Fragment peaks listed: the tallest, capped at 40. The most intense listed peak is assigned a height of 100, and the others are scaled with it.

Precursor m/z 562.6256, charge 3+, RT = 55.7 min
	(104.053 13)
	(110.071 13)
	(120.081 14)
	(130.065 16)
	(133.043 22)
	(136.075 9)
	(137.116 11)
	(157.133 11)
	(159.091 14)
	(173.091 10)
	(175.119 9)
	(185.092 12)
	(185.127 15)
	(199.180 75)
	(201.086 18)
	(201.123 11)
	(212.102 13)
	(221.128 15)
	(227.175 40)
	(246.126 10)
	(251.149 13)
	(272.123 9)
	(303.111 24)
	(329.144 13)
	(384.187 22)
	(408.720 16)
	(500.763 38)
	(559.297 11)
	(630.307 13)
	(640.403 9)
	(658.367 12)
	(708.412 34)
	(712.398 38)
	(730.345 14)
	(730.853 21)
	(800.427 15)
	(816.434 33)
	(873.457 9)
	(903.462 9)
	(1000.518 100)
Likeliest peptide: LLAEAGMPSPEWTKR (strong, 90%)
PTMs: none; Monoisotopic mass: 1684.8607 Da; Mass error: -3.4 ppm; Backbone bonds with an ion: 6 of 14; Protein match: Pseudouridylate synthase TRUB1 (TRUB1, Q8WWH5); Measured neutral mass: 1684.855 Da
Fragment assignments:
	(104.053 13) imm(M)
	(110.071 13) ?
	(120.081 14) ?
	(130.065 16) ?
	(133.043 22) ?
	(136.075 9) ?
	(137.116 11) ?
	(157.133 11) internal LA-CO
	(159.091 14) imm(W)
	(173.091 10) internal AE-CO
	(175.119 9) y1
	(185.092 12) internal PS
	(185.127 15) internal LA
	(199.180 75) a2
	(201.086 18) internal AE
	(201.123 11) ?
	(212.102 13) ?
	(221.128 15) ?
	(227.175 40) b2
	(246.126 10) ?
	(251.149 13) ?
	(272.123 9) internal AEA
	(303.111 24) ?
	(329.144 13) internal AEAG
	(384.187 22) ?
	(408.720 16) y6++
	(500.763 38) y8++
	(559.297 11) ?
	(630.307 13) y11++
	(640.403 9) ?
	(658.367 12) ?
	(708.412 34) ?
	(712.398 38) ?
	(730.345 14) y13++
	(730.853 21) ?
	(800.427 15) ?
	(816.434 33) y6
	(873.457 9) ?
	(903.462 9) y7
	(1000.518 100) y8

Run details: The specimen is from Homo sapiens. Sample details: extract: whole proteome; method: triplex SILAC (light/medium/heavy), basic reversed-phase fractionation, Q Exactive; silac mix: light lenalidomide 1 uM, medium lenalidomide 10 uM, heavy DMSO; fraction: 14. Proteins were subjected to digestion with trypsin. MS/MS fragmentation: HCD.